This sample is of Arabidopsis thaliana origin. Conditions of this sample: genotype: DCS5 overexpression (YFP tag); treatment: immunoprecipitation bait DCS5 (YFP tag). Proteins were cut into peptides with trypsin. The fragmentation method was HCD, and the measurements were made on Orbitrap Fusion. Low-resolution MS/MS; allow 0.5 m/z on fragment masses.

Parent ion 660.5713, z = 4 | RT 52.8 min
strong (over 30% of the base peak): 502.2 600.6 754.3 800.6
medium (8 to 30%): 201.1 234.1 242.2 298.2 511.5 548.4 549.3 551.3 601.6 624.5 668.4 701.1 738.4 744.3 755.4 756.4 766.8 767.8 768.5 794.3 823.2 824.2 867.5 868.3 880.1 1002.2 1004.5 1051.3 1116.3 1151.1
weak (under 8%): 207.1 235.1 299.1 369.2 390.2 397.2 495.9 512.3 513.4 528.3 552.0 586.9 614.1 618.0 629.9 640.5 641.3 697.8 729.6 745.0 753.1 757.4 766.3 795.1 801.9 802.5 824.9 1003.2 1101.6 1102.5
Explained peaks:
| m/z | ion |
|---|---|
| 234.1 | y2 |
| 242.2 | b3 |
| 528.3 | y4 |
| 548.4 | y14³⁺ |
| 551.3 | y9²⁺ |
| 668.4 | y17³⁺ |
| 701.1 | y18³⁺ |
| 729.6 | y12²⁺ |
| 744.3 | y19³⁺ |
| 754.3 | y6 |
| 755.4 | y6 isotope |
| 767.8 | y20³⁺ |
| 867.5 | y7 |
| 1004.5 | y8 |
| 1051.3 | y18²⁺ |
| 1101.6 | y9 |
| 1102.5 | y9 isotope |
| 1151.1 | y20²⁺ |
Top candidate: GLAPAEVDEDGKEINPHIPEYMSK
Estimated confidence: 99%
Alternatives: none in contention
PTMs: none | Chemical formula: C115H179N29O40S | Error: -0.9 ppm | Intensity explained: 32% | Bonds covered: 13 of 23 | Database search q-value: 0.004 | Termini: one end was not made by the enzyme